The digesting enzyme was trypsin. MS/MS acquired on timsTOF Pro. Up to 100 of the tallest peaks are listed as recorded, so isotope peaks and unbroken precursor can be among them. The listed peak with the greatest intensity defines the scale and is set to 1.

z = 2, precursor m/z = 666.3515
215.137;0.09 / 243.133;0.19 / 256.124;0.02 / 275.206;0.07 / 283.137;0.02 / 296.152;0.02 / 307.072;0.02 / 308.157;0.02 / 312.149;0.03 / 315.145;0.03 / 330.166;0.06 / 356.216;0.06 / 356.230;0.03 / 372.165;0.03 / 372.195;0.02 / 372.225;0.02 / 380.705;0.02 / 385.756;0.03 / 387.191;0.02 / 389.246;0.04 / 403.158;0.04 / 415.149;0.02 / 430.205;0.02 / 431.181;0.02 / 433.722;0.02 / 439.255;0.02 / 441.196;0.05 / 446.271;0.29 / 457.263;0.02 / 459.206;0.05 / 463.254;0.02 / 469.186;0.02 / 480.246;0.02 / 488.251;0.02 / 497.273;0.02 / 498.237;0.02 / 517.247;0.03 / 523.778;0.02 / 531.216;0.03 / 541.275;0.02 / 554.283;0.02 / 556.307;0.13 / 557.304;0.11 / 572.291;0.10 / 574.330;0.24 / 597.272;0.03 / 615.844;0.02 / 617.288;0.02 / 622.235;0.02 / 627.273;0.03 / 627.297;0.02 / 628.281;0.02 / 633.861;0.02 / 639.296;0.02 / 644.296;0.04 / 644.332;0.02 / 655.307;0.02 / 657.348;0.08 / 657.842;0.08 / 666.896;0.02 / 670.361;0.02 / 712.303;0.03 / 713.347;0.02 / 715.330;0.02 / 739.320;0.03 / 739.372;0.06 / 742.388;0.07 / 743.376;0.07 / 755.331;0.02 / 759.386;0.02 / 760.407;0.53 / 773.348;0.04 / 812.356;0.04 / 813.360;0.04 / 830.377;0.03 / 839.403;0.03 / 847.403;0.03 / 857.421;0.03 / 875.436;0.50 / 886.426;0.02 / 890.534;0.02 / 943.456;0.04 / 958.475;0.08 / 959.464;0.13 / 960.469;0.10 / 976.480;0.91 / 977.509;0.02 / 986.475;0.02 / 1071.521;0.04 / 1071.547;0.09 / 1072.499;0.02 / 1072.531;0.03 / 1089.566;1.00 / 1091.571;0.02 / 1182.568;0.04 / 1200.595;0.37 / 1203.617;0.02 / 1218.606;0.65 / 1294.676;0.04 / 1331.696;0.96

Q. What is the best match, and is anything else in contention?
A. IELTDWQGNKK (prob. 99%)

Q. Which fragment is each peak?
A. 1089.566 = y9, 1331.696 = parent, 976.480 = y8, 1218.606 = y10, 760.407 = y6, 875.436 = y7, 1200.595 = y10-H2O, 446.271 = y4, 574.330 = y5, 243.133 = b2, 572.291 = b5, 215.137 = a2, 1071.547 = y9-H2O, 657.348 = parent-H2O^2+, 958.475 = y8-H2O, 275.206 = y2, 743.376 = y6-NH3, 330.166 = int(LTD), 356.216 = b3, 459.206 = int(ELTD), 389.246 = y3, 943.456 = b8, 403.158 = int(TDW), 531.216 = int(TDWQ), 315.145 = int(WQ), 857.421 = y7-H2O, 372.165 = int(WQG), 457.263 = b4, 554.283 = b5-H2O, 380.705 = y6^2+, 439.255 = b4-H2O, 886.426 = b7, 372.225 = y3-NH3, 372.195 = y6-NH3^2+

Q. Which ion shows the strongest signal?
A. The identity of the m/z 1089.566 peak is y9: the last 9 residues (LTDWQGNKK), charge 1+.

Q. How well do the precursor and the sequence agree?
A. Computed m/z 666.3513, giving +0.2 ppm error.

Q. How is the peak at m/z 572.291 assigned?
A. The m/z 572.291 peak is b5, meaning the first 5 residues (IELTD), charge 1+.